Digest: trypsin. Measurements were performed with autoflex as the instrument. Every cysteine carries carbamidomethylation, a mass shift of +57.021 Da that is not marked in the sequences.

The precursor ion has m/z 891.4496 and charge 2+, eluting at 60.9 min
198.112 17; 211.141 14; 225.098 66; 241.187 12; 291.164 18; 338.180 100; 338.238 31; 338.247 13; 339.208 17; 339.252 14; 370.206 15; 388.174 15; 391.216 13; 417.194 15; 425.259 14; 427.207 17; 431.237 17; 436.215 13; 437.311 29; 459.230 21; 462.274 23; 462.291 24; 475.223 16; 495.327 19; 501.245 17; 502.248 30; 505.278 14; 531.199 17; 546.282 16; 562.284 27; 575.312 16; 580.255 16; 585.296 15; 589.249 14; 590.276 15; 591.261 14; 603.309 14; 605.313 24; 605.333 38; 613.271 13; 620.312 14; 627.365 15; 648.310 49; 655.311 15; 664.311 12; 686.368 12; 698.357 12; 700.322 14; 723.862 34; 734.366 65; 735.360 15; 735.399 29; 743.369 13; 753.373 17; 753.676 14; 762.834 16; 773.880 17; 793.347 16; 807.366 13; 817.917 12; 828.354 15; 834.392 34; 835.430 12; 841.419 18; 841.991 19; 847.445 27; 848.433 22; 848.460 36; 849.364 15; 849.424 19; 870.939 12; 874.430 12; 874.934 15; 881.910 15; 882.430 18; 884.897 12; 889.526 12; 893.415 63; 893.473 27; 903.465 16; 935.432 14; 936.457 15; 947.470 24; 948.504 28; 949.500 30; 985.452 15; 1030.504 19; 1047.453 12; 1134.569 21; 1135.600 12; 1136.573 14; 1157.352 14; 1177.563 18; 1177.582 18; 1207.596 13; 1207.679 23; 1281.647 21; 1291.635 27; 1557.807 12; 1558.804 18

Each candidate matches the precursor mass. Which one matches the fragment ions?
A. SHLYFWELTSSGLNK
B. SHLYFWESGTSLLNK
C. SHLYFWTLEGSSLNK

Answer: C

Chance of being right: 99%
Assignments: y6 at 605.33 | y7 at 734.37 | y8 at 847.45 | y9 at 948.50 | y10 at 1134.57 | y11 at 1281.65 | y13 at 1557.81 | b2 at 225.10 | b3 at 338.18 | b4 at 501.25 | b5 at 648.31 | b6 at 834.39 | b7 at 935.43 | b9 at 1177.56 | b8-H2O at 1030.50 | p-H2O 2+ at 882.43 | y9 isotope at 949.50 | y13 isotope at 1558.80